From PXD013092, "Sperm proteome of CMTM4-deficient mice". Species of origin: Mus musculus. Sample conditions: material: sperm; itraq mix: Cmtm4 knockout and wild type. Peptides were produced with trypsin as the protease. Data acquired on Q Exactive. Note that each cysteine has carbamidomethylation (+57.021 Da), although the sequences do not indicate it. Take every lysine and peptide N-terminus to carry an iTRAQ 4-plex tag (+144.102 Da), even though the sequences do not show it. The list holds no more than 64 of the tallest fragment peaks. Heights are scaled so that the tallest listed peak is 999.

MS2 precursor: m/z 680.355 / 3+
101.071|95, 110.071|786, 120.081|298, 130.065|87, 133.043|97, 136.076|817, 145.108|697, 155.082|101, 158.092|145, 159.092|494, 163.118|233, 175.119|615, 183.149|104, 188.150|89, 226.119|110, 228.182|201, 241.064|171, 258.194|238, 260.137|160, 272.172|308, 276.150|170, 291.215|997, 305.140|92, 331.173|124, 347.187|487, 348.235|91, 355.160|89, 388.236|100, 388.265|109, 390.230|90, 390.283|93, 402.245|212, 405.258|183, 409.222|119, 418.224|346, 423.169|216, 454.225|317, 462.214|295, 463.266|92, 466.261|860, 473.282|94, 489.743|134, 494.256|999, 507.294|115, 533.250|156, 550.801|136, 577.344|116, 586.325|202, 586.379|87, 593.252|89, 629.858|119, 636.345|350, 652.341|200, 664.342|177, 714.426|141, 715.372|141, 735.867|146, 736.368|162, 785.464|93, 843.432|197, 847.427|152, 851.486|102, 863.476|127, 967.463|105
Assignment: DMEKDAFEAQLAQVR
Reliability: 0.90
Molecular formula: C82[13C]6H143N23[15N]2O28S
Monoisotopic mass: 2038.0397 Da
Protein match: Cilia- and flagella-associated protein 157 (Cfap157, Q0VFX2)
Neutral mass: 2038.043 Da
Fragment assignments: intact tag = 145.108 | y1 = 175.119 | b5 2+ = 454.225 | immonium F = 120.081 | y3 = 402.245 | b1 = 260.137 | y1-NH3 = 158.092 | y6 = 714.426 | b6 2+ = 489.743 | immonium Q = 101.071 | y4 = 473.282 | y7 = 785.464